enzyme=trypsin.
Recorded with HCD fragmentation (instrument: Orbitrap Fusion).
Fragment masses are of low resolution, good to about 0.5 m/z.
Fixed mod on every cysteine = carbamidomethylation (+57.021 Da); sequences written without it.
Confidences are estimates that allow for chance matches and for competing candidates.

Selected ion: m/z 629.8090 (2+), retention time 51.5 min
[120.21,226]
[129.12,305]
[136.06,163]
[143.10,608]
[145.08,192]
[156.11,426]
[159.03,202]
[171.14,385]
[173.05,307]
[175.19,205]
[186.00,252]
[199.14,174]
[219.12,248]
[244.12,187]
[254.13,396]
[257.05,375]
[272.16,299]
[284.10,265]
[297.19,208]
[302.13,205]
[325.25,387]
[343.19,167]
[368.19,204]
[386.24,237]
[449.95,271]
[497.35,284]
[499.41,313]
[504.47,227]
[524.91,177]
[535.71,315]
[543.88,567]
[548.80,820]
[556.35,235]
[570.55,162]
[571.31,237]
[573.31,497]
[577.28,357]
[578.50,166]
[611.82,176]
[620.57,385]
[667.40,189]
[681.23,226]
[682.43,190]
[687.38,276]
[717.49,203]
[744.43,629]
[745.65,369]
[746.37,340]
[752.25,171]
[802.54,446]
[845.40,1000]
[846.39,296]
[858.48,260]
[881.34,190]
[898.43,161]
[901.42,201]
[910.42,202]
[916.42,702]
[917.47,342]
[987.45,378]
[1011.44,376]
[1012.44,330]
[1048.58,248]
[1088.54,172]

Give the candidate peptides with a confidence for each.
GLTAATGMDALTH - almost certain, 99%

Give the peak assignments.
845.40 y8+; 916.42 y9+; 744.43 y7+; 143.10 a2+; 156.11 y1+; 254.13 b3-H2O+; 325.25 b4-H2O+; 620.57 precursor-H2O++; 171.14 b2+; 987.45 y10+; 257.05 y2+; 917.47 y9+ 13C; 272.16 b3+; 846.39 y8+ 13C; 497.35 b6-H2O+; 687.38 y6+; 386.24 a5+; 556.35 y5+; 244.12 a3+; 1088.54 y11+; 343.19 b4+; 898.43 y9-H2O+

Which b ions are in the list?
b2, b3 and b4.

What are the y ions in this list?
y1, y2, y5, y6, y7, y8, y9, y10 and y11.

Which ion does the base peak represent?
It is y8+ at m/z 845.40: the last 8 residues (TGMDALTH), charge 1+.

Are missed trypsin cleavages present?
The peptide contains none.